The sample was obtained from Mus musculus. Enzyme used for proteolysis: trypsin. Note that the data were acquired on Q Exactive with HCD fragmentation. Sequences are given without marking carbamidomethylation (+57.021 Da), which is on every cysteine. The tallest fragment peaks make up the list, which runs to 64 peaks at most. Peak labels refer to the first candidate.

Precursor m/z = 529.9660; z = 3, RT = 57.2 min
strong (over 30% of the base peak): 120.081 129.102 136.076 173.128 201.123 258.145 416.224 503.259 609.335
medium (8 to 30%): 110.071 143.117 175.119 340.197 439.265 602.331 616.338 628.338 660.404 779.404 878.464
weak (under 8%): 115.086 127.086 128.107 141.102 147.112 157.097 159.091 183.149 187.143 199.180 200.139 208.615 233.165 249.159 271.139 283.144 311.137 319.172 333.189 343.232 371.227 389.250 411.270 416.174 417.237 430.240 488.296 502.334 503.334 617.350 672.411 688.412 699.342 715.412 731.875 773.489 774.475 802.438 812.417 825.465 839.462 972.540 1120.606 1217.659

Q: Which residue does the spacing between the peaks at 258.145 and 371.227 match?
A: Delta = 113.082; match: leucine or isoleucine (L/I) (residue mass 113.084).

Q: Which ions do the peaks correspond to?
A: y1 +R 175.119; y3 +GS 319.172; y4 +P 416.224; y4^2 208.615; y5 +S 503.259; y6 +L 616.338; y7 +Y 779.404; y8 +V 878.464; y9 +K(gg) 1120.606; y10 +P 1217.659; y10^2 609.335; b2 +SL 201.123; b3 +G 258.145; b4 +L 371.227; b8 972.540; a2 173.128; a4 343.232; internal PK(gg) 340.197; internal PK(gg)V 439.265; internal PK(gg)VY 602.331; internal PK(gg)VYL 715.412; Imm-Y 136.076

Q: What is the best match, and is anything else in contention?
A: SLGLPK(gg)VYLSPGSR 99%

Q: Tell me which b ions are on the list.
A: b2, b3, b4 and b8.

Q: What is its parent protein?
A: Cyclin-dependent kinase inhibitor 1 (Cdkn1a, P39689), residues 69 to 82.

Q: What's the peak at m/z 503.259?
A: The ion observed at m/z 503.259 is y5. It represents the last 5 residues (SPGSR), charge 1+.